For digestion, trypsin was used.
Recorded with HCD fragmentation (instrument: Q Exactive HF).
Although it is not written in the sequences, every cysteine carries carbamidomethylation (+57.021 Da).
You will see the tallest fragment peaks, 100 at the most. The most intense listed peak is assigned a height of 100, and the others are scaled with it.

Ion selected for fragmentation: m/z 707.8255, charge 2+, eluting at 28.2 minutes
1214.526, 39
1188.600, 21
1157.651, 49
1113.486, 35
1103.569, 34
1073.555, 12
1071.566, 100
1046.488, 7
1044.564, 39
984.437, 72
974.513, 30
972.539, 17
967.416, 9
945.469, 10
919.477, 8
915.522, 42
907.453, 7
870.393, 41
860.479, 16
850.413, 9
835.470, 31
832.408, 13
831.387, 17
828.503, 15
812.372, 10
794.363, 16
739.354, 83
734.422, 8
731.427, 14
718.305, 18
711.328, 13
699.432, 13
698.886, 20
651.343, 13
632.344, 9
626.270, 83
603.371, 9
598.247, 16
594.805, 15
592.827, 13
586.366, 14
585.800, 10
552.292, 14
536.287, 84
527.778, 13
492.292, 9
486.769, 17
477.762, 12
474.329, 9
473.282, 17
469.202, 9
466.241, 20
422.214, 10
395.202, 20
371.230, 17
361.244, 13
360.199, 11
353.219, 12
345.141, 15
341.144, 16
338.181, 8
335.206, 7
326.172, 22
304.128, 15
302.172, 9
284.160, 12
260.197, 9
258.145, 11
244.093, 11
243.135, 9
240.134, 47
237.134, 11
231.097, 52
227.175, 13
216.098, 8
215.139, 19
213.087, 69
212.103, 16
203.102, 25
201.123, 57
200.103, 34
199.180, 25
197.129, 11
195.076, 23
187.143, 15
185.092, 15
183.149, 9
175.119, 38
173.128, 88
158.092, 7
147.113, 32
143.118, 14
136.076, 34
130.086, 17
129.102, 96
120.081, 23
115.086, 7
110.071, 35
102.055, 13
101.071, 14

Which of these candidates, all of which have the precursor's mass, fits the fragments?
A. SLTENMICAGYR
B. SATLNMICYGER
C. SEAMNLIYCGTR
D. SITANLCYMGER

SLTENMICAGYR, choice A. Matched b and y ions: 12 for A, 1 for B, 1 for C and 5 for D.

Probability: 99%
Annotation:
mz,ion
173.13,a2
626.27,y5
739.35,y6
984.44,y8
201.12,b2
870.39,y7
1214.53,y10
175.12,y1
1113.49,y9
136.08,Y immonium
395.20,y3
466.24,y4
345.14,int(TEN)
102.06,E immonium
284.16,b3-H2O
302.17,b3
967.42,y8-NH3
338.18,y2
158.09,y1-NH3
Further peaks fit a co-eluting peptide: ETLPNEQELTIK, charge 2, m/z 707.87; its peaks: y1 147.11, b2 231.10, y2 260.20, y3 361.24, y4 474.33, y5 603.37, y6 731.43, b7 812.37, y8 974.51, y9 1071.57